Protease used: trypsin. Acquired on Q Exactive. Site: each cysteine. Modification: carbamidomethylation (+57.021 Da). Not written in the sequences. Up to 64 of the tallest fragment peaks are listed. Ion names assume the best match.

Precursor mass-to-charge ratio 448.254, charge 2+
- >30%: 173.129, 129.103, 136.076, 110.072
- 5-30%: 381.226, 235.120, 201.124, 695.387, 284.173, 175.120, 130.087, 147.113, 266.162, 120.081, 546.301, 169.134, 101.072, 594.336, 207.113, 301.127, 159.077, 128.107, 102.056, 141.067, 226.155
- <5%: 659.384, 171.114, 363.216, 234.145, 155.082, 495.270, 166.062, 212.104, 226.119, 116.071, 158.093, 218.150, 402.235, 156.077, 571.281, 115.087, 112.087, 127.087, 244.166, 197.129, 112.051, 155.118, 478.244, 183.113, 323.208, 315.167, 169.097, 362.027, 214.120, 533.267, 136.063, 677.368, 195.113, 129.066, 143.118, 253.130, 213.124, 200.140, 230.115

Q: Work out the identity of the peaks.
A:
147.113	y1
284.173	y2
381.226	y3
495.270	y4
594.336	y5
695.387	y6
201.124	b2
129.103	y1-H2O
130.087	y1-NH3
266.162	y2-H2O
363.216	y3-H2O
478.244	y4-NH3
183.113	b2-H2O
173.129	a2
212.104	int NP
214.120	int VN
235.120	int PH
315.167	int TVN
110.072	H immonium

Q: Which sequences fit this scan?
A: SLTVNPHK
Probability correct: 99%